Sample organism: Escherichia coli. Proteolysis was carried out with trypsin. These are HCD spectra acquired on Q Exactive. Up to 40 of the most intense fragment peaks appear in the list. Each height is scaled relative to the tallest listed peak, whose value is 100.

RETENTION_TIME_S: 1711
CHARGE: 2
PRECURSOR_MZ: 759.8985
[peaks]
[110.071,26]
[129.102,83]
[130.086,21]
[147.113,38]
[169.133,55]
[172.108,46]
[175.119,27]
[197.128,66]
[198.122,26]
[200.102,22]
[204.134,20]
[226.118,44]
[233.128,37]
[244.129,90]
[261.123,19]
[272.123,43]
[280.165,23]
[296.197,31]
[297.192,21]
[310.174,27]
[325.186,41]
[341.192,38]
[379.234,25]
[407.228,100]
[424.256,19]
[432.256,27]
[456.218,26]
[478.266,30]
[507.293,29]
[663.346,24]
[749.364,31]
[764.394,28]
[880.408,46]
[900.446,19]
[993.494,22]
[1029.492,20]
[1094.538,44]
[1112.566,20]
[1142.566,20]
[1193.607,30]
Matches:
#1 KDGNLNLTGQAPYK (prob. 0.99)
PTMs: none
Calculated mass: 1517.7838 Da
Matched intensity: 36%
Bonds covered: 7 of 13
Protein: Cytoskeleton protein RodZ (rodZ, Q7ABM8)
Position in protein: 282-295
Taxon: Escherichia coli
Explained peaks: y1-H2O+ (129.102) | y1-NH3+ (130.086) | y1+ (147.113) | b2-H2O+ (226.118) | b2+ (244.129) | y2+ (310.174) | y3+ (407.228) | y4+ (478.266) | y6+ (663.346) | y7+ (764.394) | b11+ (1112.566)